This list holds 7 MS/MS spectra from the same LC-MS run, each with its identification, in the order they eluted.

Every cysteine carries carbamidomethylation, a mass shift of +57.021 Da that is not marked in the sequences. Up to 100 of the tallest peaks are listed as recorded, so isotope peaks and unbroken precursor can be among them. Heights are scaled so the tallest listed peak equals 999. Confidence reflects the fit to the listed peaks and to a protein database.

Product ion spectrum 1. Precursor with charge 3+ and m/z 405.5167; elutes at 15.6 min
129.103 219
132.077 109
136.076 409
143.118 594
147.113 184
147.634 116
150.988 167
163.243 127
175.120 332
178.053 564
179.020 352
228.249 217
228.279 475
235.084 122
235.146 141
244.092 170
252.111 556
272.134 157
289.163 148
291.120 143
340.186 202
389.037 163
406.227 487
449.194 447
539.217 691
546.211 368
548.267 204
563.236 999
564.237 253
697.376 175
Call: HNTEGINCNR
P(correct): 99%
Ions assigned:
175.120: y1+
235.084: b2-NH3+
252.111: b2+
272.134: y2-NH3+
289.163: y2+
449.194: y3+
539.217: b5+
546.211: y4-NH3+
563.236: y4+
564.237: y4+ isotope

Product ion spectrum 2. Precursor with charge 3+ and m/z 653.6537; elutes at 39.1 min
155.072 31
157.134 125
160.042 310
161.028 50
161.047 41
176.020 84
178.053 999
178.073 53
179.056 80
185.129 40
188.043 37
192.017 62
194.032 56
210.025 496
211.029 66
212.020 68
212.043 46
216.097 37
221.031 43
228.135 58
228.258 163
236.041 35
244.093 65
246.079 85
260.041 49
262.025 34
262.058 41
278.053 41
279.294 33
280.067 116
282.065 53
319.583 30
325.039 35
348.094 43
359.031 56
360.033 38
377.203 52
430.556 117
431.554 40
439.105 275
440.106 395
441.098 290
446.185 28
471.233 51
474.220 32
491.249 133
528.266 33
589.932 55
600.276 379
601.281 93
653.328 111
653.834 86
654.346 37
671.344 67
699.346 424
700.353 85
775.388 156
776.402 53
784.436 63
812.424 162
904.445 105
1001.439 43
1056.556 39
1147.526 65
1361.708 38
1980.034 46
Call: RENAEVINEEGNINTEK
P(correct): 99%
Ions assigned:
377.203: y3+
471.233: b4+
474.220: y4-NH3+
491.249: y4+
528.266: b9++
600.276: b5+
601.281: b5+ isotope
671.344: y12-H2O++
699.346: b6+
700.353: b6+ isotope
775.388: y7+
784.436: a7+
812.424: b7+
904.445: y8+
1147.526: y10+

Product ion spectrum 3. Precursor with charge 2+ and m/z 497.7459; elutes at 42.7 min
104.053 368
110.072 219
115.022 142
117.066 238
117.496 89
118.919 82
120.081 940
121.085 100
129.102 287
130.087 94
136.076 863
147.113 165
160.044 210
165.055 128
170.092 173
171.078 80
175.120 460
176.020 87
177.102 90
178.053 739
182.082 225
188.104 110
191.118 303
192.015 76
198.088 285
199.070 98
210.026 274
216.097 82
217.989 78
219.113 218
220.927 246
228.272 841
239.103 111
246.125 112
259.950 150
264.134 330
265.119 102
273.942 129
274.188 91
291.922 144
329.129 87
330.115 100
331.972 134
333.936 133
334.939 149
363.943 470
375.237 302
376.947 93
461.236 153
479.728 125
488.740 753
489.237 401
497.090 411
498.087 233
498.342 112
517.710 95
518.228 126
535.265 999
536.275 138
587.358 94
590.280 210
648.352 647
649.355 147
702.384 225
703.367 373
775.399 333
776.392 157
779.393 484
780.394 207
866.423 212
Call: QSMLCTVR
P(correct): 99%
Ions assigned:
104.053: imm M
175.120: y1+
188.104: a2+
198.088: b2-H2O+
199.070: b2-NH3+
216.097: b2+
274.188: y2+
329.129: b3-H2O+
330.115: b3-NH3+
375.237: y3+
488.740: precursor-H2O++
489.237: precursor-H2O++ isotope
535.265: y4+
648.352: y5+
649.355: y5+ isotope
779.393: y6+
780.394: y6+ isotope
866.423: y7+

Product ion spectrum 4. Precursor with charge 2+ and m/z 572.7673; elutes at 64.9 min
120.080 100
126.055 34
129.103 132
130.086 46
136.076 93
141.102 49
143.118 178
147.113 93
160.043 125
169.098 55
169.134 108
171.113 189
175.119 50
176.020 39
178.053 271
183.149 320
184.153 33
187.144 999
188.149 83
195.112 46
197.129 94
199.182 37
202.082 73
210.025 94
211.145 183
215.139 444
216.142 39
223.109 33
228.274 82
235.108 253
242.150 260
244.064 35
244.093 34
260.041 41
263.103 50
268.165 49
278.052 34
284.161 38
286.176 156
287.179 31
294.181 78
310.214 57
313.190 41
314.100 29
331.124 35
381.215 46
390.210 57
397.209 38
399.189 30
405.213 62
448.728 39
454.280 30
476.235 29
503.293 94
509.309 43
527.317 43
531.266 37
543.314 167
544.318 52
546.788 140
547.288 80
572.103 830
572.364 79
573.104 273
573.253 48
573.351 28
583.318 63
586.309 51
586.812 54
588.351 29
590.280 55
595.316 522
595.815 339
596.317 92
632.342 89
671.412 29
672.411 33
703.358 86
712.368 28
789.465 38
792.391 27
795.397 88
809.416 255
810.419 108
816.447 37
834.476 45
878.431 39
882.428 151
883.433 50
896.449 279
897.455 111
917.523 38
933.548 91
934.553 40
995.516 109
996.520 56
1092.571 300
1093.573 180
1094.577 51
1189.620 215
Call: DFSYELTNR
P(correct): 90%
Ions assigned:
120.080: imm F
136.076: imm Y
175.119: y1+
235.108: a2+
263.103: b2+
390.210: y3+
503.293: y4+
632.342: y5+
795.397: y6+
882.428: y7+
883.433: y7+ isotope

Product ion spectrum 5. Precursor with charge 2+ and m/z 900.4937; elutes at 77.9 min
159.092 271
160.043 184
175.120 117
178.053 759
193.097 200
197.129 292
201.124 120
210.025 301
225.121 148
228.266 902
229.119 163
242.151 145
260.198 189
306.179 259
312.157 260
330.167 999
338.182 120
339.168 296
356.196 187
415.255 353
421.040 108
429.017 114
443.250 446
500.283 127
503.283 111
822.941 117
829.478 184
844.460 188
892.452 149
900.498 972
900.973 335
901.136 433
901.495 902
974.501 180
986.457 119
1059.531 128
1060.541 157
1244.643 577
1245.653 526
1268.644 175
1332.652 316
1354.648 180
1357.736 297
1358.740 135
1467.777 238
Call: ITDIIGKDDGLGVENLK
P(correct): 90%
Ions assigned:
197.129: b2-H2O+
260.198: y2+
312.157: b3-H2O+
330.167: b3+
415.255: a4+
443.250: b4+
503.283: y4+
829.478: y8+
1059.531: y10+
1060.541: y10+ isotope
1244.643: y12+
1245.653: y12+ isotope
1357.736: y13+
1358.740: y13+ isotope

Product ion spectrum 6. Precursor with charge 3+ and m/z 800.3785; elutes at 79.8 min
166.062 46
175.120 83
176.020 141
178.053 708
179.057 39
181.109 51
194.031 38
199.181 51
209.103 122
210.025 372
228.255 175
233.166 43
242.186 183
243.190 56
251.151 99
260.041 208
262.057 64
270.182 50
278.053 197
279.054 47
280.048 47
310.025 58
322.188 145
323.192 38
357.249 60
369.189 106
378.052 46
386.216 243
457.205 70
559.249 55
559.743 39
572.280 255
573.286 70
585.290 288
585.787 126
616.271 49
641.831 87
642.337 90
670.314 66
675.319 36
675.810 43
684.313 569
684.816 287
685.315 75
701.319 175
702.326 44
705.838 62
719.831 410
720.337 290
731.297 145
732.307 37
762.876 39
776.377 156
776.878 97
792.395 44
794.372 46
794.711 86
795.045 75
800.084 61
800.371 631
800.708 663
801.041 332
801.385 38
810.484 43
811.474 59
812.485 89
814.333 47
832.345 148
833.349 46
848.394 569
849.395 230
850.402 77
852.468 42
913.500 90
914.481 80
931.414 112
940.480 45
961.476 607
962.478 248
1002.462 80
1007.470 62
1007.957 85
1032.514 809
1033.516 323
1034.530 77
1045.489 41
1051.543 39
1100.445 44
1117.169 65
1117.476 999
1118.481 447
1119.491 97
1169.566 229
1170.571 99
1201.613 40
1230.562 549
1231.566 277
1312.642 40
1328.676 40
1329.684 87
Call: NRSEEDTVADIHAIFEGEPNR
P(correct): 99%
Ions assigned:
175.120: y1+
181.109: internal HA-CO
209.103: internal HA
251.151: internal IH
322.188: internal IHA
323.192: internal IHA isotope
369.189: y3-NH3+
386.216: y3+
457.205: b8-H2O++
559.249: b10++
572.280: y5+
573.286: y5+ isotope
585.290: y10++
585.787: y10++ isotope
616.271: b5+
641.831: y11++
642.337: y11++ isotope
675.810: b12-NH3++
684.313: b12++
684.816: b12++ isotope
685.315: b12++ 2nd isotope
701.319: y6+
702.326: y6+ isotope
719.831: b13++
720.337: b13++ isotope
731.297: b6+
776.377: b14++
776.878: b14++ isotope
794.372: precursor-H2O+++
794.711: precursor-NH3+++
795.045: precursor-NH3+++ isotope
814.333: b7-H2O+
832.345: b7+
833.349: b7+ isotope
848.394: y7+
849.395: y7+ isotope
850.402: y7+ 2nd isotope
931.414: b8+
961.476: y8+
962.478: y8+ isotope
1002.462: b9+
1007.470: b18++
1032.514: y9+
1033.516: y9+ isotope
1100.445: b10-NH3+
1117.476: b10+
1118.481: b10+ isotope
1119.491: b10+ 2nd isotope
1169.566: y10+
1170.571: y10+ isotope
1230.562: b11+
1231.566: b11+ isotope

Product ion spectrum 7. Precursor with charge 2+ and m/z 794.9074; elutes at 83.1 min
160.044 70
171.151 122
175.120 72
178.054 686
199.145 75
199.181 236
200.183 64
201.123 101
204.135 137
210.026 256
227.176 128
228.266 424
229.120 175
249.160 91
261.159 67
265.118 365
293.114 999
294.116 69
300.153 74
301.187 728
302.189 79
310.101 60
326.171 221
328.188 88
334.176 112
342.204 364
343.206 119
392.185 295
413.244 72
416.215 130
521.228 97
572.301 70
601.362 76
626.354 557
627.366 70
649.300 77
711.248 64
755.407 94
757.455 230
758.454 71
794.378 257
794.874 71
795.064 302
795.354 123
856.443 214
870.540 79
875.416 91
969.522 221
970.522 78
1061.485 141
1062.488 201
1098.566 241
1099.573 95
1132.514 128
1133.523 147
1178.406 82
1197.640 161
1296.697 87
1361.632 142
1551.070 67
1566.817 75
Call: YEVVEITEPIDPGK
P(correct): 99%
Ions assigned:
171.151: internal VV-CO
199.145: internal VV
201.123: internal EV-CO
204.135: y2+
229.120: internal EV
265.118: a2+
293.114: b2+
294.116: b2+ isotope
301.187: y3+
302.189: y3+ isotope
326.171: internal PID
328.188: internal EVV
342.204: internal VEI
343.206: internal VEI isotope
392.185: b3+
416.215: y4+
626.354: y6+
856.443: y8+
969.522: y9+
970.522: y9+ isotope
1098.566: y10+
1099.573: y10+ isotope
1197.640: y11+
1296.697: y12+

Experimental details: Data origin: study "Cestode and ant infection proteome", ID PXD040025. Organism of origin: Temnothorax nylanderi. The study asks how the cestode Anomotaenia brevis changes its ant intermediate host Temnothorax nylanderi, which lives longer and changes behaviour and colour when infected. Haemolymph proteomes of infected ants and uninfected ants were compared to find parasite-secreted proteins and shifts in host proteins. Enzyme: trypsin. Acquisition: HCD on Q Exactive HF.